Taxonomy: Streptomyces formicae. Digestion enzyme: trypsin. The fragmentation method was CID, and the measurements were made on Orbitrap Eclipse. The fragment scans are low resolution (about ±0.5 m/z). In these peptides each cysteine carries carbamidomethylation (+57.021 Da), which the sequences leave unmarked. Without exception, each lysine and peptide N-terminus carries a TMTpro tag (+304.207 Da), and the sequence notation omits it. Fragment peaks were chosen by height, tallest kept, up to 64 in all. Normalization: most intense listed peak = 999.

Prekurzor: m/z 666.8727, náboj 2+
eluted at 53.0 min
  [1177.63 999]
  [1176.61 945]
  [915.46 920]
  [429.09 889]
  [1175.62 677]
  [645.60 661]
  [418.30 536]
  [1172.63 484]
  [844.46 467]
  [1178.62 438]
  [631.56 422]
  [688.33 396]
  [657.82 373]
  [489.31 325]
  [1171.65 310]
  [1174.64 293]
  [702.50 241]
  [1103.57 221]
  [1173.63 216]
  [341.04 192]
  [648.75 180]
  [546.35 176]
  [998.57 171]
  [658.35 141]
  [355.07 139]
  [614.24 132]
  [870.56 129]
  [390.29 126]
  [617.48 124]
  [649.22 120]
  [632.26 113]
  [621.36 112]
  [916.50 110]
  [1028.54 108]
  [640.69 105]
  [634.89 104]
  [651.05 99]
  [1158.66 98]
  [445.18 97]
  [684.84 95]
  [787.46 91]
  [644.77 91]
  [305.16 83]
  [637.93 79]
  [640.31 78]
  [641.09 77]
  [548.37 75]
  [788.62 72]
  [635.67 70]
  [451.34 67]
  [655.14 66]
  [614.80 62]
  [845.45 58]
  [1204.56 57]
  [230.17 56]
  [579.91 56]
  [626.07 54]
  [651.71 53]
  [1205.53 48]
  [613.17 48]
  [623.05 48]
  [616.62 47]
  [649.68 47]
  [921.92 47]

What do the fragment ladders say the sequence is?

The precursor ion at m/z 666.8727 carries charge 2+, so its neutral mass is 1331.731 Da.

y-ion ladder, read starting at the C-terminus, from H2O plus a proton (19.018):
y(n) 688.33: +669.31 = a gap of unknown composition
y(n) 787.46: +99.13 = V
y(n) 844.46: +57.00 = G
y(n) 915.46: +71.00 = A
Taking the last y ion from MH+ leaves 417.28 = L/I with the terminal +304.21

From a start of one proton (1.007), the b ions read from the N-terminal end:
b1 418.30: +417.29 = L/I with the terminal +304.21
b2 489.31: +71.01 = A
b3 546.35: +57.04 = G
b4 645.60: +99.25 = V
b5 702.50: +56.90 = G
b7 870.56: +168.06 = a gap, perhaps A + P
b8 998.57: +128.01 = Q
b9 1158.66: +160.09 = C(+57.02)
Subtract the last b ion from the whole peptide (MH+, less water): 156.07 = R

These singly charged ions give only part of the sequence: LAGVG[168.06]QCR. I and L are not distinguished.

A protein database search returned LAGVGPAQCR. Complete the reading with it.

PA weighs 168.090, for the gap of 168.06.
Calculated mass 1331.730 Da; observed 1331.731 Da.

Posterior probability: 99%
Identified fragments:
y6 688.33
y7 787.46
y8 844.46
y9 915.46
b1 418.30
b2 489.31
b3 546.35
b4 645.60
b5 702.50
b7 870.56
b8 998.57
b9 1158.66
y3-H2O 445.18
y5-NH3 614.24
a1 390.29
a4 617.48
parent-H2O(2+) 657.82
y8 13C 845.45
y9 13C 916.50